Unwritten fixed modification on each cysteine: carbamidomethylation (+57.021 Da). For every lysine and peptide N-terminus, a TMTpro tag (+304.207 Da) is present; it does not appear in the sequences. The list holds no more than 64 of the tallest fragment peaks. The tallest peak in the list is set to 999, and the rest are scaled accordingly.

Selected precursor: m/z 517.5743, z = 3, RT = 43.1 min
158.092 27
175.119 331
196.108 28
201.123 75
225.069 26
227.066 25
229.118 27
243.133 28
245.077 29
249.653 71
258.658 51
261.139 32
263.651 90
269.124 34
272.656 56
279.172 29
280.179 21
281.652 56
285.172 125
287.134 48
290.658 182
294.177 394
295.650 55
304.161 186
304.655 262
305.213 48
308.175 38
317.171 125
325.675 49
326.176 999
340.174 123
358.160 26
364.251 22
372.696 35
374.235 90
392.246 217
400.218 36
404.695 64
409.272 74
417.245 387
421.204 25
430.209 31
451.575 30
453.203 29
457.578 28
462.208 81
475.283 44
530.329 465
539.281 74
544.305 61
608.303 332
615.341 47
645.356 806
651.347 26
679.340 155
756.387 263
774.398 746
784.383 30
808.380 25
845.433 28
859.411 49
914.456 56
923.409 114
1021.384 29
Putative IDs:
#1 SM[Oxidation]S[Phospho]AEDLLER, high
Modified residues: oxidation on M2 and phosphorylation on S3; Molecular formula: C54[13C]7H105N14[15N]2O26PS; Monoisotopic mass: 1549.7020 Da; Mass error: -0.6 ppm; Share of listed intensity explained: 57%; Protein: Protein Shroom3 (SHROOM3, Q8TF72); Protein's organism: Homo sapiens; Order not shown by the fragments: none
Marked peaks:
158.09: y(1)-NH3
175.12: y(1)
201.12: internal-DL-CO
227.07: internal-ED-H2O
229.12: internal-DL
243.13: internal-LE
245.08: internal-ED
287.13: y(2)-NH3
304.16: y(2)
305.21: intact tag
358.16: internal-EDL
364.25: a(1)
392.25: b(1)
400.22: y(3)-NH3
417.25: y(3)
475.28: b(2)-CH4SO
530.33: y(4)
539.28: b(2)
608.30: b(3)-H3PO4
645.36: y(5)
679.34: b(4)-H3PO4
756.39: y(6)-H2O
774.40: y(6)
808.38: b(5)-H3PO4
845.43: y(7)
914.46: y(8)-H3PO4
923.41: b(6)-H3PO4
1021.38: b(6)

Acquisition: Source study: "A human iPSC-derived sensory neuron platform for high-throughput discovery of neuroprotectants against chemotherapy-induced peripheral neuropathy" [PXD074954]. The origin of the sample is Homo sapiens. Recorded for this sample: run type: fraction series; extract: Fe-NTA phosphopeptide enrichment; fraction: 17. The protease used was trypsin. Fragmentation: HCD; instrument: Orbitrap Ascend.